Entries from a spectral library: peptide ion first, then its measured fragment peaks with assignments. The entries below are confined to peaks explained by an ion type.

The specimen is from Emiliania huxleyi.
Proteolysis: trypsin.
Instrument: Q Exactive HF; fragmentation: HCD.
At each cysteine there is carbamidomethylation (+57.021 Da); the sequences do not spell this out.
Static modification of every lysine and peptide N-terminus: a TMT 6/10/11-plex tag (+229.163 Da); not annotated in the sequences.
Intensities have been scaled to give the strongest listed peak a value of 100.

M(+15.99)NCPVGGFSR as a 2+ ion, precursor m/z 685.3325
112.087 4 R-NH3 immonium
120.081 19 F immonium
158.093 14 y(1)-NH3
175.119 28 y(1)
230.170 97 intact tag
245.125 11 y(2)-NH3
262.151 4 y(2)
427.251 10 b(2)-CH4SO
506.236 5 y(5)-NH3
523.263 6 y(5)
587.281 24 b(3)-CH4SO
651.280 3 b(3)
653.333 100 p-CH4SO++
719.384 20 y(7)
783.402 9 b(5)-CH4SO
840.423 5 b(6)-CH4SO
879.415 4 y(8)
897.445 9 b(7)-CH4SO
993.457 10 y(9)
Confidence in the match: 0.99